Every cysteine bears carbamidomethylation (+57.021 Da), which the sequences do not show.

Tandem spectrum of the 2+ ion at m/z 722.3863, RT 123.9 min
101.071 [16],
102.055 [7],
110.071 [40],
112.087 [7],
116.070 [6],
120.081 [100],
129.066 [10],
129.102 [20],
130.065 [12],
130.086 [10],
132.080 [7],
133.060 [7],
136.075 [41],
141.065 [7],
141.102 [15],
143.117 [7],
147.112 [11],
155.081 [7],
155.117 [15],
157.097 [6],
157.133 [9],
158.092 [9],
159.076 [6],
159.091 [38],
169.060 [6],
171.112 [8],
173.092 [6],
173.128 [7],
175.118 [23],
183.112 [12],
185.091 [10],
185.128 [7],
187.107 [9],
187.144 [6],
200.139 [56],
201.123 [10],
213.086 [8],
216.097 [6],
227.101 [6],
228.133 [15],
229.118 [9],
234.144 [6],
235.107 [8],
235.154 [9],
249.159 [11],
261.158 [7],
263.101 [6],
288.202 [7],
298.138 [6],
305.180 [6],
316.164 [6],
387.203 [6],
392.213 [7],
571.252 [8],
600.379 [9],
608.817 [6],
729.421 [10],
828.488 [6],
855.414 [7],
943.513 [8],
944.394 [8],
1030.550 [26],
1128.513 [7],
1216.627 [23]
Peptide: NIWSDVEAIQLR, 99%
Mods: none
Chemical formula: C64H102N18O20
Theoretical neutral mass: 1442.7518 Da
Mass error: +4.3 ppm
Intensity explained: 33%
Bonds covered: 8 of 11
From protein: Bm2419 (Bm9475, A0A4E9EZ45)
Protein positions: 737-748
Order not fixed by the main ion series: N1-I2, A8-Q10
Labelled peaks: 200.14 (a2+); 159.09 (W immonium); 1030.55 (y9+); 1216.63 (y10+); 175.12 (y1+); 101.07 (Q immonium); 228.13 (b2+); 729.42 (y6+); 600.38 (y5+); 158.09 (y1-NH3+); 943.51 (y8+); 288.20 (y2+); 102.06 (E immonium); 112.09 (R-NH3 immonium); 828.49 (y7+); 608.82 (y10++); 387.20 (internal IWS)

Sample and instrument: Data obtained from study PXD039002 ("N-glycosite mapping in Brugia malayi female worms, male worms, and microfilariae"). Taxon: Brugia malayi. Conditions of this sample: material: microfilariae; time: microfilariae; treatment: PNGase F deglycosylation in 18O water; extract: total tryptic peptides (no enrichment). Digestion was done with trypsin. Fragmentation: HCD; instrument: Q Exactive.